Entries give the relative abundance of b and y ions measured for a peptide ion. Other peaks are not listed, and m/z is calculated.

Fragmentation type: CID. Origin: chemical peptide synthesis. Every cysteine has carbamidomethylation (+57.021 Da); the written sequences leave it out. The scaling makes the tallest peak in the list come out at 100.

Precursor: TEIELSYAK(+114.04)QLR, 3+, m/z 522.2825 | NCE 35
[175.12:3] "y1"
[231.10:27] "b2"
[288.20:4] "y2"
[329.70:5] "y4²⁺"
[344.18:3] "b3"
[365.22:9] "y5²⁺"
[416.26:9] "y3"
[446.75:11] "y6²⁺"
[473.22:3] "b4"
[490.27:7] "y7²⁺"
[546.81:20] "y8²⁺"
[586.31:2] "b5"
[611.33:34] "y9²⁺"
[639.32:2] "b10²⁺"
[658.40:11] "y4"
[667.88:100] "y10²⁺"
[673.34:2] "b6"
[729.44:6] "y5"
[732.40:5] "y11²⁺"
[836.40:1] "b7"
[892.50:3] "y6"
[979.53:3] "y7"
[1092.62:1] "y8"

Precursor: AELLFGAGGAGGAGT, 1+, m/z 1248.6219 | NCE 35
[433.20:1] "y6"
[490.23:3] "y7"
[547.25:14] "y8"
[574.32:2] "b5"
[618.28:8] "y9"
[631.34:3] "b6"
[675.31:28] "y10"
[702.38:8] "b7"
[759.40:14] "b8"
[816.43:18] "b9"
[822.37:30] "y11"
[887.46:45] "b10"
[935.46:18] "y12"
[944.48:20] "b11"
[1001.51:27] "b12"
[1048.54:12] "y13"
[1072.54:100] "b13"
[1129.56:62] "b14"

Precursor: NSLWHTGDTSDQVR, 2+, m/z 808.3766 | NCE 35
[315.17:23] "b3"
[402.25:26] "y3"
[456.20:4] "b8²⁺"
[501.25:15] "b4"
[517.27:6] "y4"
[550.24:2] "b10²⁺"
[558.26:32] "y10²⁺"
[604.30:11] "y5"
[638.30:32] "b5"
[651.30:43] "y11²⁺"
[705.35:53] "y6"
[707.84:26] "y12²⁺"
[721.32:9] "b13²⁺"
[739.35:32] "b6"
[751.36:19] "y13²⁺"
[796.37:2] "b7"
[820.38:9] "y7"
[877.40:68] "y8"
[911.40:28] "b8"
[978.45:92] "y9"
[1012.45:2] "b9"
[1099.48:4] "b10"
[1115.51:100] "y10"
[1214.51:26] "b11"
[1301.59:26] "y11"
[1441.63:6] "b13"

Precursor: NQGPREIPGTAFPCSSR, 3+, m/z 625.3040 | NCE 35
[243.11:4] "b2"
[262.15:1] "y2"
[303.64:24] "y5²⁺"
[341.67:1] "b6²⁺"
[349.18:2] "y3"
[377.17:17] "y6²⁺"
[398.21:14] "b7²⁺"
[446.74:12] "b8²⁺"
[463.21:2] "y8²⁺"
[475.25:2] "b9²⁺"
[509.21:6] "y4"
[525.77:19] "b10²⁺"
[540.25:54] "y10²⁺"
[553.28:3] "b5"
[561.29:67] "b11²⁺"
[596.79:2] "y11²⁺"
[606.27:100] "y5"
[634.82:33] "b12²⁺"
[682.33:2] "b6"
[683.35:3] "b13²⁺"
[753.33:38] "y6"
[787.89:3] "y14²⁺"
[795.41:43] "b7"
[806.88:2] "b15²⁺"
[816.40:23] "y15²⁺"
[824.37:13] "y7"
[850.40:2] "b16²⁺"
[925.42:2] "y8"
[949.48:3] "b9"
[982.44:4] "y9"
[1050.53:2] "b10"
[1079.49:12] "y10"
[1121.57:9] "b11"
[1268.64:7] "b12"

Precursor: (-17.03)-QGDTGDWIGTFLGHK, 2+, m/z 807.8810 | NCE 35
[284.17:2] "y2"
[341.19:7] "y3"
[385.14:8] "b4"
[442.16:4] "b5"
[454.28:5] "y4"
[529.79:6] "y9²⁺"
[557.18:37] "b6"
[587.31:3] "y10²⁺"
[601.35:12] "y5"
[615.82:5] "y11²⁺"
[702.39:10] "y6"
[723.85:2] "y13²⁺"
[743.26:40] "b7"
[759.41:100] "y7"
[856.35:15] "b8"
[872.50:36] "y8"
[913.37:5] "b9"
[1014.42:1] "b10"
[1058.58:29] "y9"
[1173.61:4] "y10"
[1230.63:3] "y11"
[1468.65:4] "b14"

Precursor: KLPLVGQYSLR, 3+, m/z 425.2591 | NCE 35
[175.12:10] "y1"
[188.12:1] "y3²⁺"
[242.19:20] "b2"
[269.65:23] "y4²⁺"
[276.20:12] "b5²⁺"
[288.20:12] "y2"
[304.71:19] "b6²⁺"
[333.68:25] "y5²⁺"
[339.24:7] "b3"
[362.19:79] "y6²⁺"
[368.74:66] "b7²⁺"
[375.24:58] "y3"
[411.73:17] "y7²⁺"
[450.27:43] "b8²⁺"
[452.32:39] "b4"
[468.27:7] "y8²⁺"
[493.79:13] "b9²⁺"
[516.80:67] "y9²⁺"
[538.30:100] "y4"
[550.33:10] "b10²⁺"
[551.39:84] "b5"
[573.34:14] "y10²⁺"
[608.41:18] "b6"
[666.36:9] "y5"
[723.38:16] "y6"
[736.47:15] "b7"

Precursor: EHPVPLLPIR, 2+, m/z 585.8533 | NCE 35
[175.12:2] "y1"
[267.11:23] "b2"
[288.20:2] "y2"
[354.74:5] "y6²⁺"
[364.16:2] "b3"
[385.26:4] "y3"
[452.80:3] "y8²⁺"
[463.23:9] "b4"
[498.34:1] "y4"
[521.33:3] "y9²⁺"
[708.48:42] "y6"
[786.45:2] "b7"
[807.55:2] "y7"
[904.60:100] "y8"

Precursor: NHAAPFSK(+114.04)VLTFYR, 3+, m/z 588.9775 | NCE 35
[175.12:5] "y1"
[197.60:3] "b4²⁺"
[243.13:6] "y3²⁺"
[246.12:2] "b5²⁺"
[252.11:19] "b2"
[323.15:18] "b3"
[338.18:14] "y2"
[350.19:1] "y5²⁺"
[363.17:2] "b7²⁺"
[394.18:48] "b4"
[399.73:3] "y6²⁺"
[484.24:8] "b8²⁺"
[485.25:34] "y3"
[491.24:6] "b5"
[520.80:14] "y7²⁺"
[533.78:37] "b9²⁺"
[564.31:25] "y8²⁺"
[638.30:41] "b6"
[640.84:10] "b11²⁺"
[686.37:29] "y10²⁺"
[699.38:100] "y5"
[714.38:5] "b12²⁺"
[721.89:24] "y11²⁺"
[725.34:17] "b7"
[757.41:23] "y12²⁺"
[795.91:12] "b13²⁺"
[798.45:49] "y6"
[825.94:27] "y13²⁺"
[967.47:3] "b8"
[1040.59:2] "y7"
[1066.54:1] "b9"
[1127.62:1] "y8"

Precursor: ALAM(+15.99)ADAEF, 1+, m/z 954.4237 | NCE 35
[403.20:3] "b4"
[474.24:2] "b5"
[589.27:12] "b6"
[660.30:30] "b7"
[699.27:6] "y6"
[770.30:8] "y7"
[789.34:100] "b8"
[883.39:4] "y8"

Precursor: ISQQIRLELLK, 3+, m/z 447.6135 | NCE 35
[201.12:14] "b2"
[363.72:1] "b6²⁺"
[373.28:2] "y3"
[386.26:6] "y6²⁺"
[484.78:1] "b8²⁺"
[506.83:21] "y8²⁺"
[541.32:4] "b9²⁺"
[570.86:100] "y9²⁺"
[597.86:2] "b10²⁺"
[1081.64:1] "b9"

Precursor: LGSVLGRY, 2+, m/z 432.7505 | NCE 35
[171.11:13] "b2"
[182.08:11] "y1"
[258.14:11] "b3"
[342.21:5] "b7²⁺"
[347.70:8] "y6²⁺"
[357.21:24] "b4"
[395.20:100] "y3"
[470.30:37] "b5"
[508.29:100] "y4"
[607.36:16] "y5"
[683.42:13] "b7"
[694.39:29] "y6"
[751.41:13] "y7"

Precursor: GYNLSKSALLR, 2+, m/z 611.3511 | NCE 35
[175.12:2] "y1"
[221.09:6] "b2"
[288.20:5] "y2"
[335.14:24] "b3"
[387.75:3] "y7²⁺"
[401.29:6] "y3"
[444.29:7] "y8²⁺"
[448.22:9] "b4"
[472.32:16] "y4"
[501.31:53] "y9²⁺"
[535.25:13] "b5"
[559.36:62] "y5"
[582.84:6] "y10²⁺"
[663.35:2] "b6"
[687.45:35] "y6"
[750.38:4] "b7"
[774.48:100] "y7"
[821.42:2] "b8"
[887.57:22] "y8"
[934.50:4] "b9"
[1001.61:11] "y9"
[1047.58:8] "b10"

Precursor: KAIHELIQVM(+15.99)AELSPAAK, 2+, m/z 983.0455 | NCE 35
[386.24:32] "y4"
[450.28:10] "b4"
[467.24:2] "y9²⁺"
[473.27:18] "y5"
[516.77:3] "y10²⁺"
[579.32:29] "b5"
[580.80:10] "y11²⁺"
[586.36:15] "y6"
[590.33:2] "b10²⁺"
[625.85:2] "b11²⁺"
[637.34:2] "y12²⁺"
[690.37:5] "b12²⁺"
[692.41:27] "b6"
[693.89:15] "y13²⁺"
[715.40:13] "y7"
[746.91:2] "b13²⁺"
[758.41:5] "y14²⁺"
[786.44:22] "y8"
[790.43:7] "b14²⁺"
[805.49:54] "b7"
[826.94:19] "y15²⁺"
[838.96:4] "b15²⁺"
[874.47:19] "b16²⁺"
[883.48:18] "y16²⁺"
[909.99:57] "b17²⁺"
[919.00:100] "y17²⁺"
[933.55:71] "b8"
[1032.62:58] "b9"
[1160.60:53] "y11"
[1179.66:11] "b10"
[1250.69:9] "b11"
[1273.68:38] "y12"
[1379.74:16] "b12"
[1386.77:34] "y13"
[1492.82:25] "b13"
[1515.81:22] "y14"
[1579.85:28] "b14"
[1652.87:7] "y15"
[1676.90:1] "b15"
[1747.94:2] "b16"
[1818.98:1] "b17"